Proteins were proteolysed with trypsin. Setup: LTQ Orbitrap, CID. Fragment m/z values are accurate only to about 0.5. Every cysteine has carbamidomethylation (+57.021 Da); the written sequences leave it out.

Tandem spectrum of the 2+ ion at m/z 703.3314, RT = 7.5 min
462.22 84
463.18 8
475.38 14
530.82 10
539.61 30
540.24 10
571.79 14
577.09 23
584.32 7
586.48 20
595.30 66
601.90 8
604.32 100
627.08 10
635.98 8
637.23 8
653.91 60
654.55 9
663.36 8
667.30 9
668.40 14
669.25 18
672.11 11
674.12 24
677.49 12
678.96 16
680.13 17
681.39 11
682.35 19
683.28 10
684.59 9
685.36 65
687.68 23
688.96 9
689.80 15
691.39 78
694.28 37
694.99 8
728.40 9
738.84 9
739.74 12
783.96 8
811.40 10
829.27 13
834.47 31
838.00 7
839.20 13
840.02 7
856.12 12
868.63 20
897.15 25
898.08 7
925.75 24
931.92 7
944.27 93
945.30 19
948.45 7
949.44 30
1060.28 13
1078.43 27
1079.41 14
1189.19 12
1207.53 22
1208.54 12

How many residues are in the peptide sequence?
Length: 12 residues.

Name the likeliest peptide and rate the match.
VVEEDEKDTGER
Confidence: almost certain
Other possibilities: none

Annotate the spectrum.
y4 462.22
y4+i 463.18
y8²⁺ 475.38
y9²⁺ 539.61
y10²⁺ 604.32
y11²⁺ 653.91
parent-H2O²⁺ 694.28
b7-H2O 811.40
y7 834.47
b8 944.27
b8+i 945.30
y8 949.44
y9 1078.43
y9+i 1079.41
y10 1207.53
y10+i 1208.54

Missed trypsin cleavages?
Cleavage was missed after K7, for a total of 1.

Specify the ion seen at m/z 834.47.
The peak at m/z 834.47 comes from y7, that is, the last 7 residues (EKDTGER), charge 1+.